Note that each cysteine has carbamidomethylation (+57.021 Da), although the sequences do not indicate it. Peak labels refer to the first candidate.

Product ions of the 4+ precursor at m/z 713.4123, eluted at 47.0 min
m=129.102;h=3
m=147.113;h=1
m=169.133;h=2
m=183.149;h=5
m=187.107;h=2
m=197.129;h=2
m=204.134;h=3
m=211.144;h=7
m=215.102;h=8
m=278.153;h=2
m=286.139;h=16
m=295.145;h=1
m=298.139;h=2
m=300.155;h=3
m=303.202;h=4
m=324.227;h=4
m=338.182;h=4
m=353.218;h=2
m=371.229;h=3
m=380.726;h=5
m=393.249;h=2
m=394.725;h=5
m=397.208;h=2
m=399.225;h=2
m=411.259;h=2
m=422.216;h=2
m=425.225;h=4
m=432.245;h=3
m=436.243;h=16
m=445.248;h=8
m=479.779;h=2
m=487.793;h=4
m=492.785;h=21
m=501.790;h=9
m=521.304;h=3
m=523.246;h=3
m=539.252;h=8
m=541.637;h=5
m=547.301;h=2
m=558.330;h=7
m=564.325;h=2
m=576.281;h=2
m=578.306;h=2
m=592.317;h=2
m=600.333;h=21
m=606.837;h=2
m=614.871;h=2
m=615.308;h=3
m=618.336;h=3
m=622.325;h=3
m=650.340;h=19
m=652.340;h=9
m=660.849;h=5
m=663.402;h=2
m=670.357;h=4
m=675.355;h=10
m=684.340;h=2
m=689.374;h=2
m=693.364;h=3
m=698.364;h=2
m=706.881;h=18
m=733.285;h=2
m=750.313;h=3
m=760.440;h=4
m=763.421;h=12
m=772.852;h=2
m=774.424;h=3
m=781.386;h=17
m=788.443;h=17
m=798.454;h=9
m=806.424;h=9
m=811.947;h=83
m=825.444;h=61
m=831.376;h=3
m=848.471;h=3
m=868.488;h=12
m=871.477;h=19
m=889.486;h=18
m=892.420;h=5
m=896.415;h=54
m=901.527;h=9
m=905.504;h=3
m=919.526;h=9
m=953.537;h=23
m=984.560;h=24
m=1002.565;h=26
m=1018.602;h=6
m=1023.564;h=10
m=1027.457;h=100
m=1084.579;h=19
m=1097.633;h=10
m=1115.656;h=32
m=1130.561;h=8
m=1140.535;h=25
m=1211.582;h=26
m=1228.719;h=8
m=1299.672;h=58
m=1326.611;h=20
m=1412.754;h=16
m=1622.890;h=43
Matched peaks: y1 +K at 147.113 | y2 +G at 204.134 | y3 +V at 303.202 | y4 +E at 432.245 | y6 +PA at 600.333 | y8 +PQ at 825.444 | y9 +K at 953.537 | y10 +M at 1084.579 | y12 +SQ at 1299.672 | y12++ at 650.340 | y13 +I at 1412.754 | y13++ at 706.881 | y14++ +L at 763.421 | y15 +P at 1622.890 | y15++ at 811.947 | y15+++ at 541.637 | y16++ +L at 868.488 | b2 +IP at 211.144 | b9 at 788.443 | b9++ at 394.725 | b10 +I at 901.527 | b11 +T at 1002.565 | b11++ at 501.790 | b12 +I at 1115.656 | b12++ at 558.330 | b13++ +L at 614.871 | b14++ +P at 663.402 | y1-H2O at 129.102 | y2-NH3 at 187.107 | y13-NH3++ at 698.364 | b11-H2O at 984.560 | b11-H2O++ at 492.785 | a2 at 183.149 | a9 at 760.440 | internal PV-CO at 169.133 | internal PV at 197.129 | internal PAE at 298.139 | internal AEV at 300.155 | internal ILP at 324.227 | internal PVVG at 353.218 | internal PAEV at 397.208 | internal PLIS at 411.259 | internal PQPAE at 523.246 | internal PVVGGH at 547.301 | internal PLISQM at 670.357
Shortlist:
1. IPVVGGHAGITILPLISQMKPQPAEVGK 0.99
PTMs: none
Calculated monoisotopic mass: 2849.6201 Da
Mass error: -0.0 ppm
Matched intensity: 54%
Bond coverage: 17 of 27
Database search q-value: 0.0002
Protein match: Malate dehydrogenase (PPAR00522_LOCUS4260, A0A6U0UL10)
Residues whose order the peaks leave open: I1-P2, V3-G9, S17-Q18, P21-Q22, P23-A24
Looks chimeric with: VDALMDEINFMK/2 at m/z 713.34, with b2 at 215.102 | y2 at 278.153 | b3 at 286.139 | b4 at 399.225 | y6 at 781.386 | y7 at 896.415 | y8 at 1027.457 | y9 at 1140.535 | y10 at 1211.582 | y11 at 1326.611

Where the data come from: Source species: Polytomella sp. SAG 198.80. Conditions of this sample: strain: SAG 198.80; material: cells; medium: HBP medium with butyrate (1 gC/L); time: exponential growth phase. Protein digestion was performed with trypsin. Data were collected on Q Exactive HF.